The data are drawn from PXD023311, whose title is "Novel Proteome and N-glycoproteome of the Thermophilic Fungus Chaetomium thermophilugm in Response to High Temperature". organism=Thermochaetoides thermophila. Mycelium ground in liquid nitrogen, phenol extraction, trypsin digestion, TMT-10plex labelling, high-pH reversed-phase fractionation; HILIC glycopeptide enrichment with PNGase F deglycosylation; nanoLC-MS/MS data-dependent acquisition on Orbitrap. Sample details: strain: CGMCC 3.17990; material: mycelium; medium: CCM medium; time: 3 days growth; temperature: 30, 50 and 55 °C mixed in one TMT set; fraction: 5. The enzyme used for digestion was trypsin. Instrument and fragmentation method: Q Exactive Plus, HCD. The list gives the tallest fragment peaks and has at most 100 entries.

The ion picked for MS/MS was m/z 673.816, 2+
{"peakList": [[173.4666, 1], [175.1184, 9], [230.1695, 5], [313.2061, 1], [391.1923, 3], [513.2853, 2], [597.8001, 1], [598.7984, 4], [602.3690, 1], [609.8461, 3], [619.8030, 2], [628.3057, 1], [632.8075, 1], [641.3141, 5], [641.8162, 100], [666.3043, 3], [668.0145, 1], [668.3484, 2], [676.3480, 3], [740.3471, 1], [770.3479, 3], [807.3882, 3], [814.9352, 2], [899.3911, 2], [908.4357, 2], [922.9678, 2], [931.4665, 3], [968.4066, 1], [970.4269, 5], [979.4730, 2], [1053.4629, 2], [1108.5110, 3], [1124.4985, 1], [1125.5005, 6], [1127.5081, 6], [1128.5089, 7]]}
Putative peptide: [TMT6plex]-M[Oxidation]AEYMTAER
Estimated probability: 0.90
Also possible: n/a
Elemental formula: C53[13C]4H92N13[15N]O19S2
Calculated mass: 1345.6209 Da
Backbone bonds with an ion: 5 of 8
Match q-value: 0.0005
Protein: Ribosomal protein L9 domain-containing protein (CTHT_0010280, G0S0J9)
Organism: Chaetomium thermophilum
Observed mass: 1345.617 Da
Fragment ions:
641.8162: prec-64^2
175.1184: y_1
230.1695: whole tag
970.4269: y_8
1108.5110: b_8-64
770.3479: y_6
807.3882: b_5-64
676.3480: b_4-64
513.2853: b_3-64
908.4357: b_6-64
979.4730: b_7-64
899.3911: y_7
740.3471: b_4